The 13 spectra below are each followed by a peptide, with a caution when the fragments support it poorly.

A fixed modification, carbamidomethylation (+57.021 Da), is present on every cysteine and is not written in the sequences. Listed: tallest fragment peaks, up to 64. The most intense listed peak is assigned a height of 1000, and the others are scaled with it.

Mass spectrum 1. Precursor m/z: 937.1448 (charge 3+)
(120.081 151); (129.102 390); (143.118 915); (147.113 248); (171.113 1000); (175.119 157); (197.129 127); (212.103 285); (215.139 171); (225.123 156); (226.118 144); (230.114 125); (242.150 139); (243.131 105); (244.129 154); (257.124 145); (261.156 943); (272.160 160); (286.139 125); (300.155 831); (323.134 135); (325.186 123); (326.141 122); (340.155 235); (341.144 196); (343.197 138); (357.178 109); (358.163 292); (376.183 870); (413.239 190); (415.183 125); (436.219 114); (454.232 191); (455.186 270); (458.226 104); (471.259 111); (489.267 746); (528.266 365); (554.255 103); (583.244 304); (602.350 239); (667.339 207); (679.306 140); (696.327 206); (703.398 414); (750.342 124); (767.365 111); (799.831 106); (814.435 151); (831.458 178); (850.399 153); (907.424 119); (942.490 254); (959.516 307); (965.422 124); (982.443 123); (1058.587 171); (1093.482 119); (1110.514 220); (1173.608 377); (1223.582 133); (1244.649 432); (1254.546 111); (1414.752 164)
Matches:
- GLELDPNNEQLATGLADVQQTIIDNK 0.99
What each peak is: [(147.113, "y1"), (261.156, "y2"), (376.183, "y3"), (489.267, "y4"), (602.350, "y5"), (703.398, "y6"), (831.458, "y7"), (959.516, "y8"), (1058.587, "y9"), (1173.608, "y10"), (1244.649, "y11"), (1414.752, "y13"), (171.113, "b2"), (300.155, "b3"), (413.239, "b4"), (528.266, "b5"), (982.443, "b9"), (1110.514, "b10"), (1223.582, "b11"), (129.102, "y1-H2O"), (244.129, "y2-NH3"), (471.259, "y4-H2O"), (343.197, "y6-H2O++"), (814.435, "y7-NH3"), (942.490, "y8-NH3"), (965.422, "b9-NH3"), (1093.482, "b10-NH3"), (143.118, "a2"), (272.160, "a3"), (197.129, "int. TI-H2O"), (212.103, "int. PN"), (215.139, "int. TI"), (230.114, "int. QT"), (242.150, "int. QL"), (257.124, "int. QQ"), (286.139, "int. ADV"), (357.178, "int. GLAD"), (358.163, "int. ELD"), (455.186, "int. PNNE"), (583.244, "int. PNNEQ"), (696.327, "int. PNNEQL")]

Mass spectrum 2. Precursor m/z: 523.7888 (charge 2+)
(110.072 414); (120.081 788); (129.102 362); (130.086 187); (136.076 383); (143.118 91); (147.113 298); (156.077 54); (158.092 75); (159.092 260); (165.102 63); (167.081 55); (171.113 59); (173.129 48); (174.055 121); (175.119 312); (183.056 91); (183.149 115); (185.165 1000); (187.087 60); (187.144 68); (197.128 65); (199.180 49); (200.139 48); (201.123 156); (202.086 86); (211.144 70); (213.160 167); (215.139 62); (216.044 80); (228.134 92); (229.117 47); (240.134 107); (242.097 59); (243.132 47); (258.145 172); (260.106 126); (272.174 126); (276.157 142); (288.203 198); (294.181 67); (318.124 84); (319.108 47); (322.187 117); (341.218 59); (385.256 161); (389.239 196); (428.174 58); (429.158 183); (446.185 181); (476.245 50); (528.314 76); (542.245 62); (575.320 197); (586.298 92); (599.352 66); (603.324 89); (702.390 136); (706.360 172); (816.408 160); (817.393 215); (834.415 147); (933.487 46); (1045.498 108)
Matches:
- LVQMWLEK 0.99
What each peak is: [(147.113, "y1"), (276.157, "y2"), (389.239, "y3"), (575.320, "y4"), (706.360, "y5"), (834.415, "y6"), (933.487, "y7"), (213.160, "b2"), (341.218, "b3"), (129.102, "y1-H2O"), (130.086, "y1-NH3"), (258.145, "y2-H2O"), (816.408, "y6-H2O"), (817.393, "y6-NH3"), (185.165, "a2"), (446.185, "int. QMW"), (159.092, "imm(W)")]

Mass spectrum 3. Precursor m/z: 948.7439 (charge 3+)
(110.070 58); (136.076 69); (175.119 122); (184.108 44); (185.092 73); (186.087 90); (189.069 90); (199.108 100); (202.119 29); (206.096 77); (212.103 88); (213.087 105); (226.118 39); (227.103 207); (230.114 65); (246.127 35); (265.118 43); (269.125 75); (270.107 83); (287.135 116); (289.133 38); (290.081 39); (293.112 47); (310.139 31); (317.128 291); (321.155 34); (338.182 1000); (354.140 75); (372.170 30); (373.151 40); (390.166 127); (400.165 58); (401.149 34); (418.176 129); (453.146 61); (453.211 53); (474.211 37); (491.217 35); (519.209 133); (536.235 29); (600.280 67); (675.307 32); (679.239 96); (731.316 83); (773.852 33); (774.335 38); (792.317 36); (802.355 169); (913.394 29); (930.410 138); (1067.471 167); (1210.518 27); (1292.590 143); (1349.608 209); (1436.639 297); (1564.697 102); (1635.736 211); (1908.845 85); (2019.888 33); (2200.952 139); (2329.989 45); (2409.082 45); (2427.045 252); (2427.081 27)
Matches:
- MGQTPEYECIAQSGPQHQAMFDYR 0.99
What each peak is: [(175.119, "y1"), (338.182, "y2"), (453.211, "y3"), (600.280, "y4"), (731.316, "y5"), (802.355, "y6"), (930.410, "y7"), (1067.471, "y8"), (1292.590, "y10"), (1349.608, "y11"), (675.307, "y11++"), (1436.639, "y12"), (1564.697, "y13"), (1635.736, "y14"), (1908.845, "y16"), (2200.952, "y18"), (2329.989, "y19"), (2427.045, "y20"), (189.069, "b2"), (317.128, "b3"), (418.176, "b4"), (321.155, "y2-NH3"), (913.394, "y7-NH3"), (773.852, "y13-H2O++"), (774.335, "y13-NH3++"), (2019.888, "y17-H2O"), (400.165, "b4-H2O"), (401.149, "b4-NH3"), (289.133, "a3"), (186.087, "int. GQ"), (199.108, "int. TP"), (202.119, "int. QT-CO"), (212.103, "int. QT-H2O"), (226.118, "int. PQ"), (227.103, "int. PE"), (230.114, "int. QT"), (265.118, "int. EY-CO"), (269.125, "int. GQT-H2O"), (287.135, "int. GQT"), (290.081, "int. EC"), (293.112, "int. EY"), (390.166, "int. PEY"), (453.146, "int. YEC"), (491.217, "int. TPEY"), (519.209, "int. PEYE"), (679.239, "int. PEYEC"), (110.070, "imm(H)"), (136.076, "imm(Y)")]

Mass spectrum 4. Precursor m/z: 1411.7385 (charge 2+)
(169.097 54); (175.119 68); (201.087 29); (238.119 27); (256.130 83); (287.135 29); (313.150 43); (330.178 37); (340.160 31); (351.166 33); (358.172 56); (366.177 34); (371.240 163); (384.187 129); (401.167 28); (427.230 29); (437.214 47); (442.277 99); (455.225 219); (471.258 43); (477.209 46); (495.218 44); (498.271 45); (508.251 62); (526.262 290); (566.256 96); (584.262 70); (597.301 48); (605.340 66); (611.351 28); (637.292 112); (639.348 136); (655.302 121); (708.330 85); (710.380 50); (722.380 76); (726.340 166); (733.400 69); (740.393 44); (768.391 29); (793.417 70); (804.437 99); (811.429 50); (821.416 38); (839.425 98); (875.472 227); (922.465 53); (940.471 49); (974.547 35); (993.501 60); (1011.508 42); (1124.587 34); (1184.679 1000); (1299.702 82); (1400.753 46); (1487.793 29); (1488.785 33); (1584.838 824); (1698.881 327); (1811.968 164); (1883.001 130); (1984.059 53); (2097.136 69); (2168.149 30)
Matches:
- EAPASGAAALTALNPSTDPLVAAQYAPVR 0.99
What each peak is: [(175.119, "y1"), (371.240, "y3"), (442.277, "y4"), (605.340, "y5"), (733.400, "y6"), (804.437, "y7"), (875.472, "y8"), (974.547, "y9"), (1184.679, "y11"), (1299.702, "y12"), (1400.753, "y13"), (1487.793, "y14"), (1584.838, "y15"), (1698.881, "y16"), (1811.968, "y17"), (1883.001, "y18"), (1984.059, "y19"), (2097.136, "y20"), (201.087, "b2"), (584.262, "b7"), (655.302, "b8"), (726.340, "b9"), (839.425, "b10"), (940.471, "b11"), (1011.508, "b12"), (1124.587, "b13"), (351.166, "b4-H2O"), (495.218, "b6-H2O"), (566.256, "b7-H2O"), (637.292, "b8-H2O"), (708.330, "b9-H2O"), (821.416, "b10-H2O"), (922.465, "b11-H2O"), (993.501, "b12-H2O"), (811.429, "a10"), (169.097, "int. AP"), (238.119, "int. PAS-H2O"), (256.130, "int. PAS"), (287.135, "int. ASGA"), (313.150, "int. PASG"), (384.187, "int. PASGA"), (401.167, "int. PSTD"), (455.225, "int. PASGAA"), (1488.785, "y14 M+1")]

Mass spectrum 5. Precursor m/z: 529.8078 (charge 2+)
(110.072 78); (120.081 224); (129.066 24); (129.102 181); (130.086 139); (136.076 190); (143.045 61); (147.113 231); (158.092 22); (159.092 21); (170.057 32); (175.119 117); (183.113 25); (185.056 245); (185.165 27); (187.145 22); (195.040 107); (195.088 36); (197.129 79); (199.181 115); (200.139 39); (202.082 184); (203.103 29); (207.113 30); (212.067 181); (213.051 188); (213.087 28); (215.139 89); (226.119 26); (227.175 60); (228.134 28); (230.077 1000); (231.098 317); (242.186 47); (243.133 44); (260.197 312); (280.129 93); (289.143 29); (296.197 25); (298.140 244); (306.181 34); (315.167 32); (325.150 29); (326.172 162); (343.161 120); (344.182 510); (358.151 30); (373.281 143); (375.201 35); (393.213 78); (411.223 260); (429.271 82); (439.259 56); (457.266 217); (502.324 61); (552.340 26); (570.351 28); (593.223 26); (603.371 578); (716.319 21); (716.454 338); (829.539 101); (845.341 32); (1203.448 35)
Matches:
- DNLITEILK 0.99
What each peak is: [(147.113, "y1"), (260.197, "y2"), (373.281, "y3"), (502.324, "y4"), (603.371, "y5"), (716.454, "y6"), (829.539, "y7"), (230.077, "b2"), (343.161, "b3"), (129.102, "y1-H2O"), (130.086, "y1-NH3"), (242.186, "y2-H2O"), (212.067, "b2-H2O"), (213.051, "b2-NH3"), (325.150, "b3-H2O"), (202.082, "a2"), (315.167, "a3"), (187.145, "int. IT-CO"), (197.129, "int. IT-H2O"), (199.181, "int. LI-CO"), (200.139, "int. NL-CO"), (203.103, "int. TE-CO"), (213.087, "int. TE-H2O"), (215.139, "int. IT"), (227.175, "int. LI"), (228.134, "int. NL"), (231.098, "int. TE"), (243.133, "int. EI"), (326.172, "int. ITE-H2O"), (344.182, "int. ITE"), (457.266, "int. LITE")]

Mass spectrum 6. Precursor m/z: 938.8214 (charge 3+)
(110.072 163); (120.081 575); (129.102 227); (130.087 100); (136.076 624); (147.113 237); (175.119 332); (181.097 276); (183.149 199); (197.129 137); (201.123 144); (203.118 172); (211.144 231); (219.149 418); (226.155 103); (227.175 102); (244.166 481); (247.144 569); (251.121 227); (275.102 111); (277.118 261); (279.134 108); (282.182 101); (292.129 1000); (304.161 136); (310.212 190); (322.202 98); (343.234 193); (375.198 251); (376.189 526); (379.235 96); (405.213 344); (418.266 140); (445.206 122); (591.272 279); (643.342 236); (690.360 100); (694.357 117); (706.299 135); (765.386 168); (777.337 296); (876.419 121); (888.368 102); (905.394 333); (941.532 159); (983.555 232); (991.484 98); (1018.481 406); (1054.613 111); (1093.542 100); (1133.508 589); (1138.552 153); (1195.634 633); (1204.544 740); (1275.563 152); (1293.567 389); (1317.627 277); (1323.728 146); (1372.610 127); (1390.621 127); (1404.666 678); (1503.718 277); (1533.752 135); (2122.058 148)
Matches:
- HLGPDVAGESNDTPIVSAISDSPVIVPK 0.90
What each peak is: [(147.113, "y1"), (244.166, "y2"), (343.234, "y3"), (941.532, "y9"), (1054.613, "y10"), (203.118, "b4++"), (690.360, "b7"), (876.419, "b9"), (1293.567, "b13"), (1390.621, "b14"), (1503.718, "b15"), (129.102, "y1-H2O"), (130.087, "y1-NH3"), (226.155, "y2-H2O"), (1275.563, "b13-H2O"), (1372.610, "b14-H2O"), (310.212, "int. PIV"), (110.072, "imm(H)")]

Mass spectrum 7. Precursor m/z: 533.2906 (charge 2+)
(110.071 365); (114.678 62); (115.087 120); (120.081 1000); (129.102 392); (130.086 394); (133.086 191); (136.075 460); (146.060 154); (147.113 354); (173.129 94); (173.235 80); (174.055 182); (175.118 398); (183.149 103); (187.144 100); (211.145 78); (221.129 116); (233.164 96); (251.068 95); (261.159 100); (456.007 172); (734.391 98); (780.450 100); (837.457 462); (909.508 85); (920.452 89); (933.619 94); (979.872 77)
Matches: no peptide assigned

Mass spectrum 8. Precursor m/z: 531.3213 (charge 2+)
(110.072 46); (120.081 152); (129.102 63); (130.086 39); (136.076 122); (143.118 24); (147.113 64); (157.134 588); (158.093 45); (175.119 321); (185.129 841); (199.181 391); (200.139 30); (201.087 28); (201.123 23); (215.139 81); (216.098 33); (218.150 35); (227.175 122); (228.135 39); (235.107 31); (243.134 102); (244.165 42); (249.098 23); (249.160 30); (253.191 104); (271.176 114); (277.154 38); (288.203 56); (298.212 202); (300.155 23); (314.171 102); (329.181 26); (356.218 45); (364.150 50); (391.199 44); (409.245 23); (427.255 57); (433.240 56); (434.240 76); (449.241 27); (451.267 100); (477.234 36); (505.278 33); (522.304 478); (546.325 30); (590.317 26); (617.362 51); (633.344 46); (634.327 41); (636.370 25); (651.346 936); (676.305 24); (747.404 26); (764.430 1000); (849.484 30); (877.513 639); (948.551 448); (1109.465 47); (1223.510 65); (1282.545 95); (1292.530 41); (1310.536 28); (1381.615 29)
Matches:
- IAIIEAYLR 0.99
What each peak is: [(175.119, "y1"), (288.203, "y2"), (451.267, "y3"), (522.304, "y4"), (651.346, "y5"), (764.430, "y6"), (877.513, "y7"), (948.551, "y8"), (185.129, "b2"), (298.212, "b3"), (158.093, "y1-NH3"), (271.176, "y2-NH3"), (434.240, "y3-NH3"), (505.278, "y4-NH3"), (747.404, "y6-NH3"), (157.134, "a2"), (199.181, "int. II-CO"), (201.087, "int. EA"), (215.139, "int. IE-CO"), (227.175, "int. II"), (235.107, "int. AY"), (243.134, "int. IE"), (249.160, "int. YL-CO"), (277.154, "int. YL"), (314.171, "int. IEA"), (356.218, "int. IIE"), (364.150, "int. EAY"), (427.255, "int. AIIE"), (477.234, "int. IEAY"), (136.076, "imm(Y)")]

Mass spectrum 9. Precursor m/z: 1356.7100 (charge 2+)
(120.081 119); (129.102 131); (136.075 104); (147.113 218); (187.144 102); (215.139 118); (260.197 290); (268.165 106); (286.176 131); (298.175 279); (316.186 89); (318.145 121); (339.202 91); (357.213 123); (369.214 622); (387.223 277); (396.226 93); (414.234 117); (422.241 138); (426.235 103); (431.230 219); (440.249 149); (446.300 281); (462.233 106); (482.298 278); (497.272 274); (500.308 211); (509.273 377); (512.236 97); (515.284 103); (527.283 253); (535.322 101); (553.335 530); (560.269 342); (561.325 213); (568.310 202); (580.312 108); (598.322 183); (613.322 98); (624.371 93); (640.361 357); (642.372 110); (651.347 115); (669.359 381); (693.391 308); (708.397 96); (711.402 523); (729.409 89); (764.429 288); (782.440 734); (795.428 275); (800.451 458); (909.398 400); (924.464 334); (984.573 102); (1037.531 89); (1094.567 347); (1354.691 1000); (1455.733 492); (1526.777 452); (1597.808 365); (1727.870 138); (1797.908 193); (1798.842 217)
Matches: unassigned

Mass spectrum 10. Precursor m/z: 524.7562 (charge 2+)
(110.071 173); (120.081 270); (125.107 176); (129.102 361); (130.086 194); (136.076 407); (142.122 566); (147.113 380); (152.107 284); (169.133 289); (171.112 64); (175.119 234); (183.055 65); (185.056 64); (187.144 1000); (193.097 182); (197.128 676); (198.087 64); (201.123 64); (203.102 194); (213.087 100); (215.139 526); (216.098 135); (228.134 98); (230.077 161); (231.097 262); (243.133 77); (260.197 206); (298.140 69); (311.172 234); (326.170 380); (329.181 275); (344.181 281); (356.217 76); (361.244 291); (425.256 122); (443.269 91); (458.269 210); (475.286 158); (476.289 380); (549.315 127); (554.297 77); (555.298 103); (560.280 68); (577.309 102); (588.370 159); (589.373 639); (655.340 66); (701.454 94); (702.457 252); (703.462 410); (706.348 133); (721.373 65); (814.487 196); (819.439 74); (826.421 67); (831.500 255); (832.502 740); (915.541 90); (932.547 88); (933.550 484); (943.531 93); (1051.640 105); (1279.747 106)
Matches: none found

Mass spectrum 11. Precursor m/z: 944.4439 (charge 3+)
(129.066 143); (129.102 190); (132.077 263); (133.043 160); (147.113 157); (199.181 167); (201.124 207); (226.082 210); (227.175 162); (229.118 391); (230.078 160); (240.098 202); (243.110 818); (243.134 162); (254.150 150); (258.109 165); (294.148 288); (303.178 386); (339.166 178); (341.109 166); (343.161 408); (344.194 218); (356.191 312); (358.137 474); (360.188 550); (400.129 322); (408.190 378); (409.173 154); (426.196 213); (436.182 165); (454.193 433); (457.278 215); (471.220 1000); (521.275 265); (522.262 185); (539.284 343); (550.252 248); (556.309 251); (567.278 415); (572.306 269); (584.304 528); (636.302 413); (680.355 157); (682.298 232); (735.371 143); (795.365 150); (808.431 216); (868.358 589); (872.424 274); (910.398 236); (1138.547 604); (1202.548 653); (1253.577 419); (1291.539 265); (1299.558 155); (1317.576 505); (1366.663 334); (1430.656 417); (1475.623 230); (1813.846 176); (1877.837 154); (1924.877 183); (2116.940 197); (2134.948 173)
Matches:
- LDNQLIEQCSSLLDGSADHVDINM[+15.9949]K 0.99
What each peak is: [(147.113, "y1"), (294.148, "y2"), (408.190, "y3"), (521.275, "y4"), (636.302, "y5"), (735.371, "y6"), (872.424, "y7"), (1202.548, "y11"), (1317.576, "y12"), (1430.656, "y13"), (1877.837, "y17"), (2134.948, "y19"), (229.118, "b2"), (343.161, "b3"), (471.220, "b4"), (584.304, "b5"), (129.102, "y1-H2O"), (344.194, "y3-CH4SO"), (457.278, "y4-CH4SO"), (572.306, "y5-CH4SO"), (808.431, "y7-CH4SO"), (1138.547, "y11-CH4SO"), (1253.577, "y12-CH4SO"), (1299.558, "y12-H2O"), (1366.663, "y13-CH4SO"), (1813.846, "y17-CH4SO"), (2116.940, "y19-H2O"), (454.193, "b4-NH3"), (567.278, "b5-NH3"), (680.355, "b6-NH3"), (201.124, "a2"), (556.309, "a5"), (199.181, "int. LI-CO"), (227.175, "int. LI"), (230.078, "int. DN"), (240.098, "int. EQ-H2O"), (243.110, "int. NQ"), (243.134, "int. IE"), (258.109, "int. EQ"), (356.191, "int. NQL"), (358.137, "int. DNQ"), (133.043, "imm(C(cam))")]

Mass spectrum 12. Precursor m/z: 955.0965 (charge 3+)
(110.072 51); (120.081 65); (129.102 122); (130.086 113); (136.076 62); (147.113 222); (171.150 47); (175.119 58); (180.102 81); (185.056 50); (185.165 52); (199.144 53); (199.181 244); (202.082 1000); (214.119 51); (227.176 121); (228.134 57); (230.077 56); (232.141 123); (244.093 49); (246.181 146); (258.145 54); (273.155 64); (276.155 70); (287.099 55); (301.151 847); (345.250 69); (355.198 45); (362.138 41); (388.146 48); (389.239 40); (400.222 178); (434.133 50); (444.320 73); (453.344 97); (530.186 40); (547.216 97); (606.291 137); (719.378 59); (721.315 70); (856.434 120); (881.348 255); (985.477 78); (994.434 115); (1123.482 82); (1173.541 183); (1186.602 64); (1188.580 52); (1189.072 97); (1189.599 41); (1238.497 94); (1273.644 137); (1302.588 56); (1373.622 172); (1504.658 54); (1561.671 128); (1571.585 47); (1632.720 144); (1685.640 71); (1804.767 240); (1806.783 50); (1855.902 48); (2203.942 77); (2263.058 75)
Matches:
- SNVVLM[+15.9949]GDNIGDAGMAEGMEHCDVVVK 0.99
What each peak is: [(147.113, "y1"), (246.181, "y2"), (345.250, "y3"), (444.320, "y4"), (719.378, "y6"), (856.434, "y7"), (985.477, "y8"), (1173.541, "y10"), (1373.622, "y12"), (1504.658, "y13"), (1632.720, "y15"), (1804.767, "y17"), (2203.942, "y21"), (202.082, "b2"), (301.151, "b3"), (400.222, "b4"), (129.102, "y1-H2O"), (130.086, "y1-NH3"), (185.056, "b2-NH3"), (273.155, "a3"), (171.150, "int. VV-CO"), (199.144, "int. VV"), (214.119, "int. NV"), (228.134, "int. NI"), (230.077, "int. DN"), (244.093, "int. GDA"), (287.099, "int. GDN"), (434.133, "int. M[+15.9949]GDN"), (110.072, "imm(H)")]

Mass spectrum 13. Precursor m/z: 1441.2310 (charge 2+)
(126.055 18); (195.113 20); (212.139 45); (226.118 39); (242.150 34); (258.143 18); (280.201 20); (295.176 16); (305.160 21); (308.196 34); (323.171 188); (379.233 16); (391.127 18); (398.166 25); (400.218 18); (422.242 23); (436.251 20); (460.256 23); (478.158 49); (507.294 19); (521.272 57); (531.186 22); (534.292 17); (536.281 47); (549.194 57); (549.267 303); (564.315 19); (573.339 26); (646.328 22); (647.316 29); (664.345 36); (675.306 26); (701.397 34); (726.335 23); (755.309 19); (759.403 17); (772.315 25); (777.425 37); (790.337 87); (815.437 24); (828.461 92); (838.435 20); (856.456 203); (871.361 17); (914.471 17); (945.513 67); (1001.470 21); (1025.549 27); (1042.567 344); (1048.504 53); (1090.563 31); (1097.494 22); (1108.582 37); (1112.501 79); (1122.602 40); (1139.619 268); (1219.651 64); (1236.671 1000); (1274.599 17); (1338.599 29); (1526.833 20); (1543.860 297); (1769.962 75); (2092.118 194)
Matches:
- LQASGAM[+15.9949]DPPQPEPPIPPPPALQNFQK 0.99
What each peak is: [(422.242, "y3"), (536.281, "y4"), (664.345, "y5"), (777.425, "y6"), (945.513, "y8"), (1042.567, "y9"), (1139.619, "y10"), (1236.671, "y11"), (1543.860, "y14"), (1769.962, "y16"), (2092.118, "y19"), (242.150, "b2"), (400.218, "b4"), (675.306, "b7"), (790.337, "b8"), (1112.501, "b11"), (1338.599, "b13"), (258.143, "y2-NH3"), (647.316, "y5-NH3"), (1025.549, "y9-NH3"), (1122.602, "y10-NH3"), (1219.651, "y11-NH3"), (1526.833, "y14-NH3"), (295.176, "b3-H2O"), (726.335, "b8-CH4SO"), (1048.504, "b11-CH4SO"), (1274.599, "b13-CH4SO"), (195.113, "int. PP"), (226.118, "int. PQ"), (308.196, "int. PPI"), (323.171, "int. PPQ"), (379.233, "int. PPAL"), (391.127, "int. GAM[+15.9949]D"), (460.256, "int. PPPPA"), (507.294, "int. PPALQ"), (534.292, "int. PEPPI"), (549.267, "int. PPQPE"), (573.339, "int. PPPPAL")]

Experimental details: Organisms in this study: Spodoptera frugiperda and Trichoplusia ni. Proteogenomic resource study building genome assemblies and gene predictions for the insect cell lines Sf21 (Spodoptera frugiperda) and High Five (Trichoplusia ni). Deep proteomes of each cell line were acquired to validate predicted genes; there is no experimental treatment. Protease for the digest: trypsin. Multiply charged fragments may be listed at their singly charged m/z, since the data were charge-deconvoluted.